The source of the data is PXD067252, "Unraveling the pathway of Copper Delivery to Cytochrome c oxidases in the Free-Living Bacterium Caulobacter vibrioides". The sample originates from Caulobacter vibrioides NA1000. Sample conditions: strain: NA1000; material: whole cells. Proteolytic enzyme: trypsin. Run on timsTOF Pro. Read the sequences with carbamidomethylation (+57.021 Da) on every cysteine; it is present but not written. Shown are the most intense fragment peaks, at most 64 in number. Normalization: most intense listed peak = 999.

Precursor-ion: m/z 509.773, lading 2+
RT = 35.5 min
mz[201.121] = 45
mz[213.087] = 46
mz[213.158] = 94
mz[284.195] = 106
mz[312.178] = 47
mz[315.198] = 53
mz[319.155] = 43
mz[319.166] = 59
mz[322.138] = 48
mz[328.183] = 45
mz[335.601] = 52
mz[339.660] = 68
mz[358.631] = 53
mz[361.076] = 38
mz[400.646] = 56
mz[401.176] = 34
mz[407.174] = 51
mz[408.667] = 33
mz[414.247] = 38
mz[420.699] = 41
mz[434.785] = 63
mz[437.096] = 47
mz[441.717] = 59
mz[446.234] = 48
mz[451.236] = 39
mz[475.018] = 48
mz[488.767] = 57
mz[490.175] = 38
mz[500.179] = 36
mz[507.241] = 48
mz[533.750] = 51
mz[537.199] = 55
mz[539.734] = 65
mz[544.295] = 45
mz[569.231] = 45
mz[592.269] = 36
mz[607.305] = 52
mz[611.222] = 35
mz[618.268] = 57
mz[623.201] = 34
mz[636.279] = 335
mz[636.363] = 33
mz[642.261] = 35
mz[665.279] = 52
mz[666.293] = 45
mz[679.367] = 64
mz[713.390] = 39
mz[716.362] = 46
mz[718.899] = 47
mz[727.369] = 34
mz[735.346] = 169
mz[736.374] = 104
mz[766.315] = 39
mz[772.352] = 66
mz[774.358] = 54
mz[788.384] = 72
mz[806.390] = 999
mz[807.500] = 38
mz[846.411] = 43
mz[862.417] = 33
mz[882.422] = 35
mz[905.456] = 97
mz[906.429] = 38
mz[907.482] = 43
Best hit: LVAVESTGDK
How sure: 99%
Mods: none; Calculated mass: 1017.5342 Da; Backbone bonds with an ion: 6 of 9; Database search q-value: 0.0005; Protein: Elongation factor Ts (tsf, B8GWS2); Species: Caulobacter vibrioides; Neutral mass: 1017.531 Da; Order not fixed by the main ion series: S6-T7, G8-K10
Peak annotations: 319.166 (y3), 507.241 (y5), 636.279 (y6), 735.346 (y7), 806.390 (y8), 905.456 (y9), 213.158 (b2), 284.195 (b3), 618.268 (y6-H2O), 788.384 (y8-H2O)